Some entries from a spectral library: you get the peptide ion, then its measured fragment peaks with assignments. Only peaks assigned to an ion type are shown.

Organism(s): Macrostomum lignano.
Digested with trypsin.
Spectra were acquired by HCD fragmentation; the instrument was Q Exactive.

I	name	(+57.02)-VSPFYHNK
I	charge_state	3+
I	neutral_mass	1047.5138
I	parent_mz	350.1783
#peak_mz	Intensity	assignment
110.072	15	Imm-H
120.081	28	Imm-F
129.102	100	a(1)
130.086	5	y(1)-NH3
136.076	8	Imm-Y
147.113	5	y(1)
157.097	16	b(1)
167.081	3	internal SP-H2O
185.092	8	internal SP
216.134	4	a(2)
217.133	17	internal PF-CO
226.118	4	b(2)-H2O
243.145	2	y(2)-H2O
244.129	6	b(2)
245.128	7	internal PF
252.109	8	internal HN
261.155	15	y(2)
273.135	3	internal YH-CO
301.129	9	internal YH
314.150	1	internal SPF-H2O
332.159	2	internal SPF
354.677	2	y(5) 2+
380.204	2	y(3)-H2O
381.187	4	y(3)-NH3
394.689	2	b(6) 2+
398.214	12	y(3)
403.203	14	y(6) 2+
408.191	2	internal PFY
415.172	2	internal YHN
448.198	8	internal FYH
544.251	1	y(4)-NH3
545.251	1	internal PFYH
561.277	11	y(4)
562.240	2	internal FYHN
691.319	2	y(5)-NH3
708.346	14	y(5)
Confidence: 0.85